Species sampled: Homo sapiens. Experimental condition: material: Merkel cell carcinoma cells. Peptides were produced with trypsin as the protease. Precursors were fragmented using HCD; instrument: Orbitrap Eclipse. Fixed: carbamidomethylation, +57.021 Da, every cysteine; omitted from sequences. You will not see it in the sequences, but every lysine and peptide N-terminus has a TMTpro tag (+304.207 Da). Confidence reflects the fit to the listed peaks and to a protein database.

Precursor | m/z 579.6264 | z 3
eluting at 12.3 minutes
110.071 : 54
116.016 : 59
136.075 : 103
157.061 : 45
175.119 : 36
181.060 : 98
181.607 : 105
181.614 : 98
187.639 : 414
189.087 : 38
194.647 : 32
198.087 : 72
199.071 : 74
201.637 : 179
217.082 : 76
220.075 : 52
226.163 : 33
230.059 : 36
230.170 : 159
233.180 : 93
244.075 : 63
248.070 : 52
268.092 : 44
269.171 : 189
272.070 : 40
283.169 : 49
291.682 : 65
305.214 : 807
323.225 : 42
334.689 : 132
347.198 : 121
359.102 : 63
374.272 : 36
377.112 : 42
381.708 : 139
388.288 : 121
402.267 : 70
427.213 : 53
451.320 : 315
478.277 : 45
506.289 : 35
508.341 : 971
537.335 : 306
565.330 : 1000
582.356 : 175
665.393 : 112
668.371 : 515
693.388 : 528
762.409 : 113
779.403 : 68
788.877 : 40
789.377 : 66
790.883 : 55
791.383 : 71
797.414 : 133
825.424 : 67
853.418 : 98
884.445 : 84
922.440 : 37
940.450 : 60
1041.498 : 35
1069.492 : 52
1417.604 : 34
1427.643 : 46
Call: PYQCSECGK (confidence 99%)
Mods: only the fixed ones; Elemental formula: C61[13C]14H119N15[15N]4O23S2; Mass error: +3.2 ppm; Share of listed intensity explained: 66%; Cleavages seen: 8 of 8; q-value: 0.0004; Precursor neutral mass: 1735.857 Da; Stretches of unproven order: none
What each peak is: {"136.075": "imm. Y", "189.087": "SE-CO internal", "199.071": "SE-H2O internal", "217.082": "SE internal", "220.075": "CS-CO internal", "226.163": "y1++", "230.059": "CS-H2O internal", "248.070": "CS internal", "305.214": "cleaved tag", "334.689": "y3++", "359.102": "CSE-H2O internal", "374.272": "a1+", "377.112": "CSE internal", "402.267": "b1+", "451.320": "y1+", "508.341": "y2+", "537.335": "a2+", "565.330": "b2+", "665.393": "a3+", "668.371": "y3+", "693.388": "b3+", "779.403": "y4-H2O+", "797.414": "y4+", "825.424": "a4+", "853.418": "b4+", "884.445": "y5+", "922.440": "b5-H2O+", "940.450": "b5+", "1041.498": "a6+", "1069.492": "b6+"}